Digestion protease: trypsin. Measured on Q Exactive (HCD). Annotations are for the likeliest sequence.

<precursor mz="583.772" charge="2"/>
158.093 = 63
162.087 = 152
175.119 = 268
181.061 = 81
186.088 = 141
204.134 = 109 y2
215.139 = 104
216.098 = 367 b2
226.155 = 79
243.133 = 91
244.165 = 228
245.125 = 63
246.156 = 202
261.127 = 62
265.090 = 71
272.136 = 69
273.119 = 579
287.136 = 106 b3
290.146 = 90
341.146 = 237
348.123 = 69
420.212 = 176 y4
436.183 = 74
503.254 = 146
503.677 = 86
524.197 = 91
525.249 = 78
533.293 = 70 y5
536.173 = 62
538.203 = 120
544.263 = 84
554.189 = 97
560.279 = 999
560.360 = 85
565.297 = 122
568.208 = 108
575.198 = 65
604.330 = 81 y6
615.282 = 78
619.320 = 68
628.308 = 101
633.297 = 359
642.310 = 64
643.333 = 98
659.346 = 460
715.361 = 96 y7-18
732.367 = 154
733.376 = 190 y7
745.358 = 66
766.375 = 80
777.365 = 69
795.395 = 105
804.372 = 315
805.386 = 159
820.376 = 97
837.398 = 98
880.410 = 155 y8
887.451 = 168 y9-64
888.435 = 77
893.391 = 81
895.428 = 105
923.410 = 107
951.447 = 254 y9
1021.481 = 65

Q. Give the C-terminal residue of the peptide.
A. Residue: lysine (K).

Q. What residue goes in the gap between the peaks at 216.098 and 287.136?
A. The peaks are 71.038 apart, matching alanine (A) with residue mass 71.037.

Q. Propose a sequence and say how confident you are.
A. SQAM(+15.99)EAISEGK (firm)

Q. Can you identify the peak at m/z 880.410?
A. m/z 880.410, ion y8, the last 8 residues (MEAISEGK), charge 1+.

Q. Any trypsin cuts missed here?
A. None present.

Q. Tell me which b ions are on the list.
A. b2 and b3.

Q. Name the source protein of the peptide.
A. FAM10 family protein At4g22670-like isoform X1 (LOC104229745, A0A1U7WQ81, Nicotiana sylvestris), residues 127 to 137 (shared; other genes: 3).